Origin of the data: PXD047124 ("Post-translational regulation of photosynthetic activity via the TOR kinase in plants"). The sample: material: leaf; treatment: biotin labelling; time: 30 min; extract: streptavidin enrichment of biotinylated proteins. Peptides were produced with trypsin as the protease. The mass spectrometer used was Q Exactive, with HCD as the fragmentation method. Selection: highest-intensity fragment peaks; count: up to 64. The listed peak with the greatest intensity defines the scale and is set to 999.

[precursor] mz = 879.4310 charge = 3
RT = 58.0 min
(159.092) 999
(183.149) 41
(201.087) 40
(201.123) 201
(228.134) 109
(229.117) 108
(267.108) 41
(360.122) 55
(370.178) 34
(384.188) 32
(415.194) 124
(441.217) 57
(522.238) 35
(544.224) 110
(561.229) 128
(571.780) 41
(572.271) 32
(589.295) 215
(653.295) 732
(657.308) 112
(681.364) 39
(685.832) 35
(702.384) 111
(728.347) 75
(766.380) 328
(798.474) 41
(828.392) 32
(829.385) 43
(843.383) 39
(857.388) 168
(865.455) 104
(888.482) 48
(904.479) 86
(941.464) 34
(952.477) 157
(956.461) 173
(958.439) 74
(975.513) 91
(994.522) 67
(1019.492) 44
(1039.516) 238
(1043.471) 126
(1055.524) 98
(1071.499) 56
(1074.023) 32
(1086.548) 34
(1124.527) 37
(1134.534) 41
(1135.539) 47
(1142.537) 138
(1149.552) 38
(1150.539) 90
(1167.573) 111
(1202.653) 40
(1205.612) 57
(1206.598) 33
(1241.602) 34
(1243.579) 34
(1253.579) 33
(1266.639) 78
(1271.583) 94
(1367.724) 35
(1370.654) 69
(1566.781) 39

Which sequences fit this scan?
#1 DIWPSTEEIAEVVQSSVLPDM[+15.9949]FK [very strong]

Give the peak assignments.
159.09 Imm-W; 201.09 internal AE; 201.12 a2; 229.12 b2; 360.12 internal PDM[+15.9949]; 415.19 b3; 441.22 y3; 544.22 internal PSTEE; 589.30 y5-CH4SO; 653.30 y5; 657.31 internal PSTEEI; 702.38 y6-CH4SO; 766.38 y6; 829.39 b7; 865.46 y7; 888.48 y8-CH4SO; 952.48 y8; 975.51 y9-CH4SO; 1019.49 y18(2+); 1039.52 y9; 1071.50 b9; 1124.53 b10-H2O; 1142.54 b10; 1149.55 y10-H2O; 1150.54 y10-NH3; 1167.57 y10; 1243.58 a11; 1253.58 b11-H2O; 1266.64 y11; 1271.58 b11; 1370.65 b12
Likely co-fragmented peptide: VAGGPLGEVVDPLYPGGSFDPLGLADDPEAFAELK, charge 4, m/z 878.94; its peaks: 228.13 b3; 904.48 y8; 994.52 b11; 1134.53 y10; 1367.72 b14